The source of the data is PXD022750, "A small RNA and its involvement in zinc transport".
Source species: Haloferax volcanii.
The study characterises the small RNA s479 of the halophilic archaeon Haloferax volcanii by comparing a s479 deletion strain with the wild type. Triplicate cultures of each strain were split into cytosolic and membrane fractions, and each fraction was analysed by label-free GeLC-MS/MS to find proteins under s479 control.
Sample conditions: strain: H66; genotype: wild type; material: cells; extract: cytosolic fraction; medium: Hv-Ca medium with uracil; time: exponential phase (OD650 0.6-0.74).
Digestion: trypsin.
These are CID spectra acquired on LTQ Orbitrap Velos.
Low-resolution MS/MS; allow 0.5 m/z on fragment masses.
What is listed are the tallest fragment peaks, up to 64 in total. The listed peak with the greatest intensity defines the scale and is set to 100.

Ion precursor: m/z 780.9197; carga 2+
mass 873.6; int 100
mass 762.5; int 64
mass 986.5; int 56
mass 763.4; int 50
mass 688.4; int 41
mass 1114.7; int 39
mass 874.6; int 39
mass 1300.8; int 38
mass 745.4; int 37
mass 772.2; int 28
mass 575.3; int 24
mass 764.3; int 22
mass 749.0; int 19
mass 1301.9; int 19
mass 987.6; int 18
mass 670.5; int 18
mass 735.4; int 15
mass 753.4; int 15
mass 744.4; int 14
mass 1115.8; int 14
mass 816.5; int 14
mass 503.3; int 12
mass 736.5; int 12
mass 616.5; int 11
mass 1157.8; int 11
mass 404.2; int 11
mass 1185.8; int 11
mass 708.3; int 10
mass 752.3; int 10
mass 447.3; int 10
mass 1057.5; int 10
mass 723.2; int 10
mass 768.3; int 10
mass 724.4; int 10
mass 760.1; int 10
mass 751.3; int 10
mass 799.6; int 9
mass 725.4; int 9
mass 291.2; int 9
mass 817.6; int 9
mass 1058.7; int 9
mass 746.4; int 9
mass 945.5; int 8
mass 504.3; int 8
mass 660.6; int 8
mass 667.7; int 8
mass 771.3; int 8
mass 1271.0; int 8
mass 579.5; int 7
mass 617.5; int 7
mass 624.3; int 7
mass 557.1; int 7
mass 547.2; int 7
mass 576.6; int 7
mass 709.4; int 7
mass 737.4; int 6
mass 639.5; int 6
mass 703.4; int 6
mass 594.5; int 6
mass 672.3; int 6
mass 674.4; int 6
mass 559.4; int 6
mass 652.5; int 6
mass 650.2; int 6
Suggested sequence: IM[+15.9949]DAGALGAEIVLSGK
Certainty: confident, 99%
Mods: oxidation on M2
Calculated monoisotopic mass: 1559.8229 Da
Precursor error: +1.3 ppm
Intensity explained: 55%
Backbone bonds with an ion: 10 of 15
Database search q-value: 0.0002
From protein: Small ribosomal subunit protein uS3 (rps3, A0A8T5CAT6)
Location: 120-135
Species: Haloferax volcanii
Precursor neutral mass: 1559.825 Da
Annotation: 291.2 [y3], 404.2 [y4], 447.3 [b4], 503.3 [y5], 547.2 [a6], 575.3 [b6], 616.5 [y6], 688.4 [b7], 745.4 [b8], 746.4 [b8 isotope], 772.2 [p-H2O 2+], 816.5 [y8], 817.6 [y8 isotope], 873.6 [y9], 874.6 [y9 isotope], 945.5 [b10], 986.5 [y10], 987.6 [y10 isotope], 1114.7 [y12], 1115.8 [y12 isotope], 1157.8 [b12], 1185.8 [y13], 1300.8 [y14], 1301.9 [y14 isotope]